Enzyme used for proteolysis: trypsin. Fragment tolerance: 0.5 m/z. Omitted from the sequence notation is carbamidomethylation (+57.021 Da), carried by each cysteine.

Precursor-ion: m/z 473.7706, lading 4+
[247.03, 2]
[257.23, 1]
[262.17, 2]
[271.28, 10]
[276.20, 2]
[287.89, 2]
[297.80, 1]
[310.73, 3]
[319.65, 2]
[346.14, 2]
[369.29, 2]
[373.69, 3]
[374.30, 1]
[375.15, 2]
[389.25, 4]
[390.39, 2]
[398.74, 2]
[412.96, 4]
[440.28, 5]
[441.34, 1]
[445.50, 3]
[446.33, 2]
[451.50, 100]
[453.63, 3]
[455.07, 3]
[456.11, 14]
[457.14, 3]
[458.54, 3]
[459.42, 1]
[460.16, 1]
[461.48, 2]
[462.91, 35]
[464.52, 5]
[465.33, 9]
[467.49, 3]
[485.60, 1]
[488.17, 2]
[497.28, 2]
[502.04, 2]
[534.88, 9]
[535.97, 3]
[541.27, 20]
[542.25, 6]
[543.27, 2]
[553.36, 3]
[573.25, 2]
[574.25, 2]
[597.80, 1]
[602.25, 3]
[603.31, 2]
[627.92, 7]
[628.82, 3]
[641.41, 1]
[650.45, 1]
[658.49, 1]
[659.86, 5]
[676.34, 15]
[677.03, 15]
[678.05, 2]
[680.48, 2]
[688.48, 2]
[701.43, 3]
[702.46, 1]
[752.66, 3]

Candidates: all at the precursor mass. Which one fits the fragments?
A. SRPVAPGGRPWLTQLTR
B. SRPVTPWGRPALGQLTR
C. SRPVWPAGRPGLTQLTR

B fits best.

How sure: 0.99
Fragment assignments: 271.28 b5^2, 389.25 y3, 440.28 b4, 441.34 b4+i, 451.50 y12^3, 534.88 y10^2, 541.27 b5, 542.25 b5+i, 574.25 y5, 627.92 y11^2, 659.86 b12^2, 676.34 y12^2